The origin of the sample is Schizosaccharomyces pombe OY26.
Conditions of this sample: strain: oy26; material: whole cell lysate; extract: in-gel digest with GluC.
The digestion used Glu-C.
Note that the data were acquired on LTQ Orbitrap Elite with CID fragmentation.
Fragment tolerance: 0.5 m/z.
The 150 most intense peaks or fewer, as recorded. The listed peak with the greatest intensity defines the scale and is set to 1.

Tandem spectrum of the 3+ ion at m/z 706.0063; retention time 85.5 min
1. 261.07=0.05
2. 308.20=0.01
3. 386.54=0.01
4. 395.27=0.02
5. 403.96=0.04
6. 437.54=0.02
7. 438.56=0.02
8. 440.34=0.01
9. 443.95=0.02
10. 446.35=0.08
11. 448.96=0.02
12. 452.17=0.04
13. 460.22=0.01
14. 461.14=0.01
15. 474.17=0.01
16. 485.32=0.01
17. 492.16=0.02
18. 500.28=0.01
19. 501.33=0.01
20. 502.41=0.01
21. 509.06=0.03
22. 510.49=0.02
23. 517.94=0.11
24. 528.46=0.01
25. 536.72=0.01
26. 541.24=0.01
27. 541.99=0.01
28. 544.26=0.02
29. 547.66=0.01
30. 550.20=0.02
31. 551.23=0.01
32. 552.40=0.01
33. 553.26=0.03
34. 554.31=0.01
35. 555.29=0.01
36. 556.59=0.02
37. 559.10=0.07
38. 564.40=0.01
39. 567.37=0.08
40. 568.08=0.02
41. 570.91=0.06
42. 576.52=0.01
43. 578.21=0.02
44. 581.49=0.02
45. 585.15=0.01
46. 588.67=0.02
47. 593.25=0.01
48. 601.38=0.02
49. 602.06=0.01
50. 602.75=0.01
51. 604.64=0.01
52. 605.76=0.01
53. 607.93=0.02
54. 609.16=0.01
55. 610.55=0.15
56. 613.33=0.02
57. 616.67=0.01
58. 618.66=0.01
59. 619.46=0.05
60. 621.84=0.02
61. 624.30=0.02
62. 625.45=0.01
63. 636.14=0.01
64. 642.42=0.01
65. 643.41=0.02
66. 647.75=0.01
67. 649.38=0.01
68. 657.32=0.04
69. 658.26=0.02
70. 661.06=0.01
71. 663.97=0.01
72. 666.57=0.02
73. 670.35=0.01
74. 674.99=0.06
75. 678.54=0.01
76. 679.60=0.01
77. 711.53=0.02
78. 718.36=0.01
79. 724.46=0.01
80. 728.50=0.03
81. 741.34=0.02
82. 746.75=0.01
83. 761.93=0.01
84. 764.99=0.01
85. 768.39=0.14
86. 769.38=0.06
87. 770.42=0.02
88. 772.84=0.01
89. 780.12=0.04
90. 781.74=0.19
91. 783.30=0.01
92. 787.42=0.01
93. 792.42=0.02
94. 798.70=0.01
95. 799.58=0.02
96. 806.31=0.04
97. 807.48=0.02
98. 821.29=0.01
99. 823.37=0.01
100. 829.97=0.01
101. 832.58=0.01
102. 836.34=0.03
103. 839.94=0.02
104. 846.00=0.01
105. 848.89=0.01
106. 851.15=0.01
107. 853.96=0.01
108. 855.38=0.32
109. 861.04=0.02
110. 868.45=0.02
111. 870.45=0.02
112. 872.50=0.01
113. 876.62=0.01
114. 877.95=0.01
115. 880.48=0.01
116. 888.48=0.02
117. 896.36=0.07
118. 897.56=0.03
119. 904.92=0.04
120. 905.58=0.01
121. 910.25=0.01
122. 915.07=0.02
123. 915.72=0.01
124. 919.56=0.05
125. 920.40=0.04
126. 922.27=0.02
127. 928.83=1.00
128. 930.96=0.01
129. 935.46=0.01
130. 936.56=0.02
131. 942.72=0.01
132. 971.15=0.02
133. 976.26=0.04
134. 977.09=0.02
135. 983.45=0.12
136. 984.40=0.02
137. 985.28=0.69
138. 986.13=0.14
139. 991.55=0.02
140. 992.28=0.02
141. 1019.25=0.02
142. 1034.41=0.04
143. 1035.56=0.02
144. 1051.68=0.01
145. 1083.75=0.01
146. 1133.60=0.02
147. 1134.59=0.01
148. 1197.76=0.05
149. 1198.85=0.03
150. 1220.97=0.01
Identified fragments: y2 at 261.07 | y6 at 768.39 | y8 at 983.45 | y15^2 at 904.92 | b6 at 806.31 | b8 at 1034.41 | b8^2 at 517.94 | b9 at 1133.60 | b9^2 at 567.37 | b10^2 at 610.55 | b11^2 at 674.99 | b13^2 at 781.74 | b14^2 at 855.38 | b15^2 at 928.83 | y16^2 or b16^2 at 985.28 | y6 13C at 769.38 | b6 13C at 807.48 | y8 13C at 984.40 | b8 13C at 1035.56 | b9 13C at 1134.59
Proposed peptides:
1. FC[Carbamidomethyl]NRNNIDVSQGRFFLE (near certain)
Calculated mass: 2114.9956 Da
Precursor mass error: +0.7 ppm
Matched intensity: 55%
From protein: UBX domain-containing protein 3 (ubx3, Q9UT81)
Measured neutral mass: 2114.997 Da
Residues the ladder does not order: F1-C2, N3-N6, I7-D8, G12-R13, L16-E17